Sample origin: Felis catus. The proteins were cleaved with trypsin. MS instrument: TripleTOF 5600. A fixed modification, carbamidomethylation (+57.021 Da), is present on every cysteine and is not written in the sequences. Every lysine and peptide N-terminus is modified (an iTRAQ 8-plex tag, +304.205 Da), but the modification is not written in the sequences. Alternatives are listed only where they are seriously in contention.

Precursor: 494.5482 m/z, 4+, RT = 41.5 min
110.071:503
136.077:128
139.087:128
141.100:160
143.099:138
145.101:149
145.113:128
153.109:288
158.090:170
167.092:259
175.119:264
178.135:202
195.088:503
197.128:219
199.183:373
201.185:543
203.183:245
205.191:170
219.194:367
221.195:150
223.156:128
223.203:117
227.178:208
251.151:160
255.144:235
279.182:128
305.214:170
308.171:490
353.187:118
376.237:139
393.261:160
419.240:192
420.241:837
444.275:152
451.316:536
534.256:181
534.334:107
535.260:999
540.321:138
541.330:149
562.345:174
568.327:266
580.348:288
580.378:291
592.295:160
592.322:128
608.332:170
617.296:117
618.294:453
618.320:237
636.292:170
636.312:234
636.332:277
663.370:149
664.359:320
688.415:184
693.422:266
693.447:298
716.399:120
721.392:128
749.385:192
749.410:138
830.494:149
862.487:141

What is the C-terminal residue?
K, lysine.

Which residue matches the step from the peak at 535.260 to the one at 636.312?
The observed gap, 101.052, agrees with the residue mass of threonine (T), 101.048.

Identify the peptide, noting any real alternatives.
  DDTLLLIGHLEK [secure]

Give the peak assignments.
{"b2+": 535.260, "b1+": 420.241, "y1+": 451.316, "immonium H": 110.071, "internal IGH": 308.171, "b3-H2O+": 618.294, "y3+": 693.447, "b3+": 636.312, "y2-H2O+": 562.345, "whole tag": 305.214, "y5++": 444.275, "y4+": 830.494, "b5+": 862.487, "b4+": 749.410}

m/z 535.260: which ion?
At m/z 535.260: b2+, corresponding to the first 2 residues (DD), charge 1+.

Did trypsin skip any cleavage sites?
None present.

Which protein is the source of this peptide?
Nucleoporin 205 (NUP205, A0ABI7WIM5), residues 244 to 255.